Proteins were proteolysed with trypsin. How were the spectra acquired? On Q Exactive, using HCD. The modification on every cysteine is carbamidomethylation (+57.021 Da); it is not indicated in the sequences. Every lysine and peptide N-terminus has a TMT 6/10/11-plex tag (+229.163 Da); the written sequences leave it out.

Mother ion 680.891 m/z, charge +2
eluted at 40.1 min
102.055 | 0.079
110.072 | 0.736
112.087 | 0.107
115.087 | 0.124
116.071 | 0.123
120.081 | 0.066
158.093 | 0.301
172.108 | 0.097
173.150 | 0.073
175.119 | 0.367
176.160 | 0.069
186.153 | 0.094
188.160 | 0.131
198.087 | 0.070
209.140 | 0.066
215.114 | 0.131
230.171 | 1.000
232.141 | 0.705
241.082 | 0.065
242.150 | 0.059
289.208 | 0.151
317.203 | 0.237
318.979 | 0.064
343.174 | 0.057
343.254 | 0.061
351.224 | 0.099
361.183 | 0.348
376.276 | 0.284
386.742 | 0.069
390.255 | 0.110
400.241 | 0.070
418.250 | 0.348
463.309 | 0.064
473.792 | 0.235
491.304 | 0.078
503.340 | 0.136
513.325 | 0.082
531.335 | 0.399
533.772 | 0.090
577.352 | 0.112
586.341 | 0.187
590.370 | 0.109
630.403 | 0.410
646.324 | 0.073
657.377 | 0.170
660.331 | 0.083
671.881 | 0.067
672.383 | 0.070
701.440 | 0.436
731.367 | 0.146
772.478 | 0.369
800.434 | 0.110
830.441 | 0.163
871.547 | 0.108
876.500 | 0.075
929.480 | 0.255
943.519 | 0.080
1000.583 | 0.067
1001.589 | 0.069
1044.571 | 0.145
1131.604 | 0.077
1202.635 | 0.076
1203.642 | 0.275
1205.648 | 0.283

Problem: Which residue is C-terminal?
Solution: R = arginine.

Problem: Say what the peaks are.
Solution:
y1+ +R 175.119
y2+ +G 232.141
y3+ +E 361.183
y6+ +AVE 660.331
y7+ +A 731.367
y8+ +V 830.441
y9+ +I 943.519
y10+ +T 1044.571
b1+ +S 317.203
b2+ +T 418.250
b3+ +I 531.335
b4+ +V 630.403
b5+ +A 701.440
b6+ +A 772.478
b7+ +V 871.547
b8+ +E 1000.583
y1-NH3+ 158.093
y2-NH3+ 215.114
y3-H2O+ 343.174
b2-H2O+ 400.241
b3-H2O+ 513.325
a1+ 289.208
a2+ 390.255
a3+ 503.340
precursor-H2O++ 671.881
int(VAA) 242.150
immonium E 102.055
immonium R-NH3 112.087
cleaved tag 230.171
precursor-H2O++ iso1 672.383
b8+ iso1 1001.589

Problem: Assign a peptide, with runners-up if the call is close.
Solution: STIVAAVEEGR, 0.90

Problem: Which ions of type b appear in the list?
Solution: b1, b2, b3, b4, b5, b6, b7 and b8.

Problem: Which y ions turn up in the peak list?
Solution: y1, y2, y3, y6, y7, y8, y9 and y10.

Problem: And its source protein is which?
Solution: Sarcoplasmic/endoplasmic reticulum calcium ATPase 1 (Atp2a1, Q8R429), residues 741 to 751; the same sequence is also encoded elsewhere (other genes: 1).

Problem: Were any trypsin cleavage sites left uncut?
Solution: None.